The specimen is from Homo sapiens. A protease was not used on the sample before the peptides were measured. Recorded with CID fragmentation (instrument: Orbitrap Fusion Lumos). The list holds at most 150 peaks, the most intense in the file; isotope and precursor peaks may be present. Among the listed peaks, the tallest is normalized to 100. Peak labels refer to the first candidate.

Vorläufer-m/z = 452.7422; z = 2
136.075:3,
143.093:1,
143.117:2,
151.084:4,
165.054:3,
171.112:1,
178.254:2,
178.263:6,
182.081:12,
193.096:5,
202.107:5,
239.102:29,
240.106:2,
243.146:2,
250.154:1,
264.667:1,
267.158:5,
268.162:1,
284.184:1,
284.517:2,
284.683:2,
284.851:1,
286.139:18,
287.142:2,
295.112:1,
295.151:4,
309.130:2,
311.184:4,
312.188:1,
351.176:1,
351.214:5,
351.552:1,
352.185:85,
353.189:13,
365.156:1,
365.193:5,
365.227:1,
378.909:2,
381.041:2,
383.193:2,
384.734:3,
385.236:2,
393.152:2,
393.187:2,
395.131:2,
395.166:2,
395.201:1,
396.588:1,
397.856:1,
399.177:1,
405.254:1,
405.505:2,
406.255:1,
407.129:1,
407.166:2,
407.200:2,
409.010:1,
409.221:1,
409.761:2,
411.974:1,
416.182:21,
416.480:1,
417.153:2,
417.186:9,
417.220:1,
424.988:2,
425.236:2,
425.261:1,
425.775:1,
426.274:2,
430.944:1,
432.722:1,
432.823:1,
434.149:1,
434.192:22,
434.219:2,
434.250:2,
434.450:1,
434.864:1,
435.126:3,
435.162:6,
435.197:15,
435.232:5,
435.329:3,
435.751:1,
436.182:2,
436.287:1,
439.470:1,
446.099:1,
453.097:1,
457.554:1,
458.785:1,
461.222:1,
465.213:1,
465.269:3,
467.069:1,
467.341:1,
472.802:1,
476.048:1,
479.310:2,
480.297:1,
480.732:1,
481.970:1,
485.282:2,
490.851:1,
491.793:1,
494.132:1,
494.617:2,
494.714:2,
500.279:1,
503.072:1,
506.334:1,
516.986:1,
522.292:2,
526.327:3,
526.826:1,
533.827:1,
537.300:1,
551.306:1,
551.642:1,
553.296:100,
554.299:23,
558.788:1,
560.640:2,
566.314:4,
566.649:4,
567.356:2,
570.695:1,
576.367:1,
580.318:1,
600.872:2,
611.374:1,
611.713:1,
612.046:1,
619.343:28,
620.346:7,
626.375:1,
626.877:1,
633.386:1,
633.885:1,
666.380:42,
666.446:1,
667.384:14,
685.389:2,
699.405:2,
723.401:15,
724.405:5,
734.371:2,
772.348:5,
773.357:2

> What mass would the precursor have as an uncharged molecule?
Take the m/z, subtract 1.00728, multiply what remains by 2, and you get 903.470 Da.

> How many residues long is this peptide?
9 amino acid residues.

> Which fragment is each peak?
ion	m/z
b6	553.296
y3	352.185
b7	666.380
y2	239.102
y6	619.343
b6 iso1	554.299
b3	286.139
b8	723.401
b7 iso1	667.384
y3 iso1	353.189
y1	182.081
y6 iso1	620.346
b8 iso1	724.405
imm Y	136.075
y4	465.269
y7	734.371
y2 iso1	240.106
b3 iso1	287.142
a2	143.117
b4	383.193
y5	522.292
b2	171.112

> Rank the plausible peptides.
AVDPGLLGY (prob. 99%)

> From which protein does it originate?
Atrophin-1 (ATN1, P54259), residues 910 to 918.

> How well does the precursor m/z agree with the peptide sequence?
Theoretical m/z = 452.7424, thus error = -0.4 ppm.

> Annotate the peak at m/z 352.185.
The ion at m/z 352.185 is y3, corresponding to the last 3 residues (LGY), charge 1+.

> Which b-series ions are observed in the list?
b2, b3, b4, b6, b7 and b8.